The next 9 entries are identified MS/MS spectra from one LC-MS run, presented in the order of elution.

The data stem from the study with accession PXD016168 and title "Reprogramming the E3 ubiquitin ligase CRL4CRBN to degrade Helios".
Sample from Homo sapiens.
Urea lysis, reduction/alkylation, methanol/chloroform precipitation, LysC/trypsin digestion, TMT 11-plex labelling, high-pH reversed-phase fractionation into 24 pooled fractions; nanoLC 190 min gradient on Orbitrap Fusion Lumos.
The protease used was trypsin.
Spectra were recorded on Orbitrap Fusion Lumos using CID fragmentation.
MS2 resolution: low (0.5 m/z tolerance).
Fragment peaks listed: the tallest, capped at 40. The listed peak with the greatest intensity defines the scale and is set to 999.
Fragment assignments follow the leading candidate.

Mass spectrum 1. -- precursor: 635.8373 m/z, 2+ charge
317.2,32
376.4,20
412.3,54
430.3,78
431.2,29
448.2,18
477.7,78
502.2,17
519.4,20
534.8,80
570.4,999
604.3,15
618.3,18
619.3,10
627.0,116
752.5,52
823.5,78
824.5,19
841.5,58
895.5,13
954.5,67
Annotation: y3 (317.2) | b2-H2O (412.3) | parent-H2O 2+ (627.0) | b5 (752.5) | b6 (823.5) | y8 (841.5) | b7 (954.5)
Match: [+229.1629]-AEPPQAMNAL, 0.90
Mods: a TMT 6/10/11-plex tag on the N-terminus; Explained intensity: 24%; Peptide ends: one end was not made by the enzyme; Order not fixed by the main ion series: A1-E2, P3-Q5, N8-L10

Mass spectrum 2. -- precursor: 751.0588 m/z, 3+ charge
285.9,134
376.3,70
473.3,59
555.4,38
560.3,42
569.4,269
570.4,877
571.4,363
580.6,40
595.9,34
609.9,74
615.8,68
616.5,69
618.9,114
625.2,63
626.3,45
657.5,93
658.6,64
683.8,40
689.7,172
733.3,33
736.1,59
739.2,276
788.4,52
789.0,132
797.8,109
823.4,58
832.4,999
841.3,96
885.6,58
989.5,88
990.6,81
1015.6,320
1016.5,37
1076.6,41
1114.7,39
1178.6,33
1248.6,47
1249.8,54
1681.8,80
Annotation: y3 2+ (285.9) | y1 (376.3) | y2 (473.3) | y3 (570.4) | y3 iso1 (571.4) | b10-H2O 2+ (615.8) | y4 (657.5) | b11 2+ (689.7) | b13-H2O 2+ (788.4) | b13 2+ (797.8) | b14 2+ (841.3) | b7 (989.5) | b8 (1076.6) | b10 (1248.6)
Match: [+229.1629]-MEIGDTLSTAEESSPPK[+229.1629] picked at isotope +1, 0.90
Mods: a TMT 6/10/11-plex tag on the N-terminus and a TMT 6/10/11-plex tag on K17; Explained intensity: 42%; Order not fixed by the main ion series: M1-L7, T9-A10, E12-S13

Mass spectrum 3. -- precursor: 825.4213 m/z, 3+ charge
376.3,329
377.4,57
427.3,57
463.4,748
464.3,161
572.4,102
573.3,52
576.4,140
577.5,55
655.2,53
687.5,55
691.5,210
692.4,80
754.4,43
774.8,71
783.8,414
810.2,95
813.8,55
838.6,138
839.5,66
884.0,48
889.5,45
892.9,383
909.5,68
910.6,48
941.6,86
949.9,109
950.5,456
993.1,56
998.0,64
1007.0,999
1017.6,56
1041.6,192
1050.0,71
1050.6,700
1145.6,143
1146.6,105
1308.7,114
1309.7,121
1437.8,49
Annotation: y1 (376.3) | y1 iso1 (377.4) | y2 (463.4) | y2 iso1 (464.3) | b3 (572.4) | y3 (576.4) | y3 iso1 (577.5) | b4 (687.5) | y4 (691.5) | y4 iso1 (692.4) | b12 2+ (783.8) | b13-H2O 2+ (810.2) | y5 (838.6) | y5 iso1 (839.5) | b6 (889.5) | b14 2+ (892.9) | y6 (909.5) | y6 iso1 (910.6) | b15 2+ (949.9) | b7 (1017.6) | b9 (1145.6) | b9 iso1 (1146.6) | b10 (1308.7)
Match: [+229.1629]-QTIDN[+0.9840]SQGAYQEAFDISK[+229.1629], 0.85 / [+229.1629]-QTIDNSQ[+0.9840]GAYQEAFDISK[+229.1629], 0.10
The fragments leave the site open.
Mods: a TMT 6/10/11-plex tag on the N-terminus, deamidation on N5 and a TMT 6/10/11-plex tag on K18; Explained intensity: 54%; Order not fixed by the main ion series: Q1-I3, N5-S6, G8-A9, Q11-E12

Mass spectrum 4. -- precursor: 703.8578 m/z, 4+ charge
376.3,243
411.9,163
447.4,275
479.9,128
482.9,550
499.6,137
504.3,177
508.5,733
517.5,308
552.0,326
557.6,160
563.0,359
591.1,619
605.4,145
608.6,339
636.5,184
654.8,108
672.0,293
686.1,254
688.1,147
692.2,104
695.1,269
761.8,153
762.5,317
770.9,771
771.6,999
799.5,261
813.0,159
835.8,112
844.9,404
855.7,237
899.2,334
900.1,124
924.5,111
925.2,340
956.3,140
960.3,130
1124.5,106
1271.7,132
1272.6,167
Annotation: y1 (376.3) | b5 2+ (411.9) | b6 2+ (447.4) | y6 2+ (479.9) | b7 2+ (482.9) | y2 (504.3) | y7 2+ (508.5) | y8 2+ (552.0) | b8 2+ (563.0) | y3 (605.4) | y9 2+ (608.6) | b9 2+ (636.5) | y12 2+ (770.9) | y13 2+ (844.9) | b13 2+ (855.7) | b14 2+ (899.2) | y14 2+ (924.5) | y15 2+ (960.3) | b8 (1124.5) | b9 (1271.7)
Match: [+229.1629]-M[+15.9949]TSQEAAC[+57.0215]FPDIISGPQQTQK[+229.1629] picked at isotope +1, 0.99
Mods: a TMT 6/10/11-plex tag on the N-terminus, oxidation on M1, carbamidomethylation on C8 and a TMT 6/10/11-plex tag on K21; Explained intensity: 53%; Order not fixed by the main ion series: M1-E5, P10-I12, P16-Q18

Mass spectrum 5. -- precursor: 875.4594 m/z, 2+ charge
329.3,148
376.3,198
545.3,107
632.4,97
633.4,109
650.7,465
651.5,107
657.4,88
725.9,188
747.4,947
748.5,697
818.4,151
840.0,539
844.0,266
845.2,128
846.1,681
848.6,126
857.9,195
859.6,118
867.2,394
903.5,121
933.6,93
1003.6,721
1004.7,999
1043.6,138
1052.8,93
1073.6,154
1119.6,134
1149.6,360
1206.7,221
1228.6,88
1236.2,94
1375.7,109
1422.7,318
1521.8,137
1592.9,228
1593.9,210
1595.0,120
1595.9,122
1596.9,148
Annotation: b1 (329.3) | y1 (376.3) | b3 (545.3) | b4 (632.4) | b5 (747.4) | b7 (933.6) | y6 (1003.6)
Match: [+229.1629]-VSESN[+0.9840]GEFFFK[+229.1629], 0.98
Mods: a TMT 6/10/11-plex tag on the N-terminus, deamidation on N5 and a TMT 6/10/11-plex tag on K11; Explained intensity: 22%; Order not fixed by the main ion series: S2-E3, G6-E7

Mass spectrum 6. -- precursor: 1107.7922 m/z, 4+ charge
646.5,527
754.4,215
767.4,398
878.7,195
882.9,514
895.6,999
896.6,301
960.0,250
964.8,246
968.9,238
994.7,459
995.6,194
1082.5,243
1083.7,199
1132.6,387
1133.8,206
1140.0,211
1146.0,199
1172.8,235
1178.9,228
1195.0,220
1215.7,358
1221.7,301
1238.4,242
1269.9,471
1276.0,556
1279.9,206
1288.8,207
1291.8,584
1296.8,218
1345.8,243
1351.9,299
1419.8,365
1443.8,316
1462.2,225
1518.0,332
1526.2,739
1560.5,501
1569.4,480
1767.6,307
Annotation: b13 2+ or y9 2+ (646.5) | y4 (767.4) | y5 (895.6) | y5 iso1 (896.6) | y6 (994.7) | y6 iso1 (995.6) | y20 2+ (1238.4) | b25-H2O 2+ or y21-H2O 2+ (1279.9) | y21 2+ or b25 2+ (1288.8) | b13 or y9 (1291.8) | b27-H2O 2+ (1351.9) | b14 (1419.8) | b30 2+ (1526.2) | y27 2+ or b31 2+ (1569.4) | b35 2+ (1767.6)
Match: TAQALAQLAAQHSQSGSTTTSSWDM[+15.9949]GSTTQSPSLVQYDLK[+229.1629], 0.90
Mods: oxidation on M25 and a TMT 6/10/11-plex tag on K40; Explained intensity: 46%; Order not fixed by the main ion series: T1-Q14, S15-T20, S21-Q30, S31-L34, Y37-K40

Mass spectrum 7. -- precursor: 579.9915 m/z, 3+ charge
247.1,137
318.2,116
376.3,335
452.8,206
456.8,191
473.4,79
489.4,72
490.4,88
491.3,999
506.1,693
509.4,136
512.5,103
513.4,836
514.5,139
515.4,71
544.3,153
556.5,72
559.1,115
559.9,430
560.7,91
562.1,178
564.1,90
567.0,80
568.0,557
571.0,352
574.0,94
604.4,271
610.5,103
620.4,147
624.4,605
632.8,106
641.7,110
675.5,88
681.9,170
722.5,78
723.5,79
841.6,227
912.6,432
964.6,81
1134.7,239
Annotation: y1 (376.3) | y6 2+ (452.8) | y2-H2O (473.4) | b5-H2O (489.4) | y2 (491.3) | y7 2+ (509.4) | b11-H2O 2+ (559.1) | y8 2+ (559.9) | b11 2+ (568.0) | y3 (604.4) | b6 (620.4) | b12 2+ (624.4) | y4 (675.5) | b13 2+ (681.9) | b11 (1134.7)
Match: STGNFLTLTQAIDK[+229.1629], 0.99
Mods: a TMT 6/10/11-plex tag on K14; Explained intensity: 49%; Order not fixed by the main ion series: S1-L6, T9-Q10

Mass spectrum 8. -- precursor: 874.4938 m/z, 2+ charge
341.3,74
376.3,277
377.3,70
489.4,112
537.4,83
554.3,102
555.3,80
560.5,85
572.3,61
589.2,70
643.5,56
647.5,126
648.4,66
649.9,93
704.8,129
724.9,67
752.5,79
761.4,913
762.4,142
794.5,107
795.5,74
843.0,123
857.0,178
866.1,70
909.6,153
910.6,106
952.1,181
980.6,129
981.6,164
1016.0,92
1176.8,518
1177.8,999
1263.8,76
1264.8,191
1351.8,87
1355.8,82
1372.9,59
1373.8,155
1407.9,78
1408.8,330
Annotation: b3 (341.3) | y1 (376.3) | y1 iso1 (377.3) | y2 (489.4) | b6-H2O (554.3) | y3 (560.5) | b6 (572.3) | y9 2+ (589.2) | y4 (647.5) | y4 iso1 (648.4) | y12 2+ (704.8) | y13 2+ (761.4) | y5 (794.5) | y6 (909.6) | y6 iso1 (910.6) | y7 (980.6) | y9 (1176.8) | y10 (1263.8) | b14-NH3 (1355.8) | b14 (1372.9) | y12 (1407.9)
Match: NIIGSSPVADFSAIK[+229.1629], 0.99
Mods: a TMT 6/10/11-plex tag on K15; Explained intensity: 51%; Order not fixed by the main ion series: N1-I2, G4-S5, P7-V8

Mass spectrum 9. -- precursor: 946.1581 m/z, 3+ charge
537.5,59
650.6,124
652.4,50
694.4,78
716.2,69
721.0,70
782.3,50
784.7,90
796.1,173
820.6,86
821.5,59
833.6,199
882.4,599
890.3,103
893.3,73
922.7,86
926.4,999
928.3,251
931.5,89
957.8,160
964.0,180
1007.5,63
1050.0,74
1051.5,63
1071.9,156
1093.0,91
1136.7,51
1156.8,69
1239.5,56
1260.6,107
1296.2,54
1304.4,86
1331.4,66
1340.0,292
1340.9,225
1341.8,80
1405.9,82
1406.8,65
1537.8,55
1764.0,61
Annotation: b10 2+ (650.6) | b4 (652.4) | y6 (694.4) | b11 2+ (716.2) | b6 (820.6) | b6 iso1 (821.5) | y15 2+ (833.6) | y16 2+ (882.4) | b15 2+ (893.3) | y8 (922.7) | b16 2+ (957.8) | b17 2+ (1007.5) | y9 (1051.5) | b18 2+ (1071.9) | y20 2+ (1093.0) | b20-H2O 2+ (1156.8) | b21 2+ (1239.5) | y23 2+ (1260.6) | b23 2+ (1331.4) | y13 (1405.9) | y13 iso1 (1406.8)
Match: [+229.1629]-STFSPAPRPEMPGTVEVESTFLAR picked at isotope +1, 0.99
Mods: a TMT 6/10/11-plex tag on the N-terminus; Explained intensity: 44%; Order not fixed by the main ion series: T2-S4, P5-A6, P7-R8, P12-V15, S19-F21, L22-A23